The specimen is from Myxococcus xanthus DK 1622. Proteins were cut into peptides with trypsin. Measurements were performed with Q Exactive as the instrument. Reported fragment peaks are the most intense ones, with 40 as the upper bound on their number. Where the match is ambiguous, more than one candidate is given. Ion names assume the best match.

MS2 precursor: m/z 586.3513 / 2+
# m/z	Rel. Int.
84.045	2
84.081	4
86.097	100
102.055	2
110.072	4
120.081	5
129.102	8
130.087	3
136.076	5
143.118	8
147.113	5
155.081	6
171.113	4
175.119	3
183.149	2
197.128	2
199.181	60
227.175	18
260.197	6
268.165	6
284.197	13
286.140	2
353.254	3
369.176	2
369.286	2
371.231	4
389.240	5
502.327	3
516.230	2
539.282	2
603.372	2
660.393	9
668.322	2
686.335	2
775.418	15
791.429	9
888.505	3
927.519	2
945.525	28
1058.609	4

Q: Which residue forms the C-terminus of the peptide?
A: K (lysine).

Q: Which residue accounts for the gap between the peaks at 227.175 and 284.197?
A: Measured gap 57.022 versus residue mass 57.021: a match to glycine (G).

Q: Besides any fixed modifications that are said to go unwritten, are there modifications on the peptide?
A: No, none to report.

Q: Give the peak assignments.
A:
147.113  y1+ +K
260.197  y2+ +L
389.240  y3+ +E
502.327  y4+ +I
603.372  y5+ +T
660.393  y6+ +G
775.418  y7+ +D
888.505  y8+ +L
945.525  y9+ +G
1058.609  y10+ +L
227.175  b2+ +LL
284.197  b3+ +G
129.102  y1-H2O+
130.087  y1-NH3+
371.231  y3-H2O+
927.519  y9-H2O+
199.181  a2+
143.118  internal LG-CO
171.113  internal LG
286.140  internal GLD
84.045  imm E-H2O
84.081  imm K-NH3
86.097  imm L/I
102.055  imm E

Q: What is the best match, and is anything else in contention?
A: LLGLDGTIELK
Estimated confidence: confident, 99%

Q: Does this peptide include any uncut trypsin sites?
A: Zero missed sites.

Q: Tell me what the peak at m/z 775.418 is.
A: m/z 775.418, ion y7+, the last 7 residues (DGTIELK), charge 1+.

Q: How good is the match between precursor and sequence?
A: Calculated m/z 586.3503 implies an error of +1.8 ppm.

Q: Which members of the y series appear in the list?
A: y1, y2, y3, y4, y5, y6, y7, y8, y9 and y10.